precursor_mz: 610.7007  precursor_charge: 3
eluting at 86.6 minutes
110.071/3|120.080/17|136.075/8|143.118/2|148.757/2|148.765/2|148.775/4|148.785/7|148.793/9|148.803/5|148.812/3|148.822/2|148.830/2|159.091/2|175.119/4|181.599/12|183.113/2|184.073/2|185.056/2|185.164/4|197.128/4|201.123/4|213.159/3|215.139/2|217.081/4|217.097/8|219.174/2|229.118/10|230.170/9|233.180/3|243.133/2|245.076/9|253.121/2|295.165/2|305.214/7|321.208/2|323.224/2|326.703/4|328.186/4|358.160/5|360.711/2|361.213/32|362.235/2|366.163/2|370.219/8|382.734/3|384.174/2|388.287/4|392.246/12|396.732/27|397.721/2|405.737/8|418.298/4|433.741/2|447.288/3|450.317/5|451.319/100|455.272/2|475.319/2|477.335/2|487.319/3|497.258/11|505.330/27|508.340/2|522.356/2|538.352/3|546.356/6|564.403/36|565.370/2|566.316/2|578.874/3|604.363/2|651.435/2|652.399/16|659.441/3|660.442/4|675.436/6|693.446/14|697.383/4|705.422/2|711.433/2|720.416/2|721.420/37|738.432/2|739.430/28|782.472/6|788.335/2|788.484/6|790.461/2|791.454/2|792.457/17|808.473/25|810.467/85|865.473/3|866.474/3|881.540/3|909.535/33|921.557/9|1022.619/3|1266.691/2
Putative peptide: (+304.21)-SIFSAVLDELK(+304.21)
Estimated probability: 99%
Modified residues: a TMTpro tag on the N-terminus and a TMTpro tag on K11 | Chemical formula: C72[13C]14H142N14[15N]4O24 | Monoisotopic mass: 1829.0795 Da | Precursor mass error: +0.4 ppm | Explained intensity: 65% | Species: Mus musculus | Neutral mass: 1829.080 Da
Marked peaks: 451.319 is y1, 810.467 is b5, 721.420 is b4-18, 564.403 is y2, 909.535 is b6, 739.430 is b4, 505.330 is b2, 808.473 is y4, 120.080 is immonium F, 792.457 is b5-18, 652.399 is b3, 693.446 is y3, 392.246 is b1, 229.118 is LD internal, 245.076 is DE internal, 921.557 is y5, 305.214 is cleaved tag, 675.436 is y3-18, 782.472 is a5, 358.160 is LDE internal, 201.123 is LD-28 internal, 328.186 is VLD internal, 217.081 is DE-28 internal, 185.164 is VL-28 internal, 881.540 is a6, 1022.619 is b7, 213.159 is VL internal, 487.319 is b2-18, 477.335 is a2, 215.139 is EL-28 internal, 243.133 is EL internal, 791.454 is y4-17, 1266.691 is b9, 711.433 is a4, 790.461 is y4-18

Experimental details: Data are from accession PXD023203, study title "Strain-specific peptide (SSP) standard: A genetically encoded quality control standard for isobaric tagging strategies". The sample originates from Mus musculus. Recorded for this sample: material: liver; mixed channels: liver from 8 mouse strains (129S1/SvImJ, A/J, C57BL/6J, CAST/EiJ, NOD/ShiLtJ, NZO/HlLtJ, PWK/PhJ, WSB/EiJ). Proteins were subjected to digestion with trypsin. MS2 spectra: HCD, acquired on Orbitrap Eclipse.